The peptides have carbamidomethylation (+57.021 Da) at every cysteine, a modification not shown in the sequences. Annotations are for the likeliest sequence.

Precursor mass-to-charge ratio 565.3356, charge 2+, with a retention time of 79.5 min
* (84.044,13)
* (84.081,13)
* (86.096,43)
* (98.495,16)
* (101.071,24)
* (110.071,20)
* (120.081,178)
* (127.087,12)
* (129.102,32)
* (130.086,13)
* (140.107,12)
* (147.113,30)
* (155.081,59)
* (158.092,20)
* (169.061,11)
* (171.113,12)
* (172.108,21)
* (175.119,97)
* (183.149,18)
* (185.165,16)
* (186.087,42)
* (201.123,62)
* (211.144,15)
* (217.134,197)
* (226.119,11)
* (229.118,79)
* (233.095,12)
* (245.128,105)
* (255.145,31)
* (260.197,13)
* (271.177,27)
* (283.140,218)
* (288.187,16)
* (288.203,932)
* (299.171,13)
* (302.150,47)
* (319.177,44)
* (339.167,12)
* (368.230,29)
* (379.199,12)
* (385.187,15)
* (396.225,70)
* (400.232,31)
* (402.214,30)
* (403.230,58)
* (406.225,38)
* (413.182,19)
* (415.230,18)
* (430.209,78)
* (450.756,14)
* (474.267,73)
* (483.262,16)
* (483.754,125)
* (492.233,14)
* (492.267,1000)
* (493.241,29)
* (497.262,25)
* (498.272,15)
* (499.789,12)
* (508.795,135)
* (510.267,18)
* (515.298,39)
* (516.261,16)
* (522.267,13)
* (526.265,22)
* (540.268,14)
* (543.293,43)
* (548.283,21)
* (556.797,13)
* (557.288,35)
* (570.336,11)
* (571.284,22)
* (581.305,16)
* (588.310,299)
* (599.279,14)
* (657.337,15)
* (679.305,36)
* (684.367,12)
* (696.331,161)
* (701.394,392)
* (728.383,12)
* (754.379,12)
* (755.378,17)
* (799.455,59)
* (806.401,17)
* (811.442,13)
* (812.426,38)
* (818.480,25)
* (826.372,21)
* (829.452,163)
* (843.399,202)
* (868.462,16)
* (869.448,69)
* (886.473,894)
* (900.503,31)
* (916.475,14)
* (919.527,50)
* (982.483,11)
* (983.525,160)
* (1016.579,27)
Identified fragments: {"84.081": "Imm-K-NH3", "86.096": "Imm-L/I", "129.102": "y1-H2O", "130.086": "y1-NH3", "147.113": "y1", "183.149": "a2", "211.144": "b2", "260.197": "y2", "499.789": "y8-H2O^2", "508.795": "y8^2", "818.480": "y6", "919.527": "y7", "1016.579": "y8"}
Shortlist:
#1 IPTCK[+56.0262]ITLK | 40%
Measured neutral mass: 1128.657 Da

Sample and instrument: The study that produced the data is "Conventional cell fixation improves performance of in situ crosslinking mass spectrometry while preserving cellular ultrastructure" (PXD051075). Species listed for the study: Escherichia coli and Homo sapiens. Conditions of this sample: strain: A549; material: cells; treatment: no fixation; dose: 1 mM labeling reagent; time: 30 min labeling; medium: Ham's F-12K with 10% FBS. Protease for the digest: trypsin. The instrument was Orbitrap Eclipse, and the fragmentation method was HCD.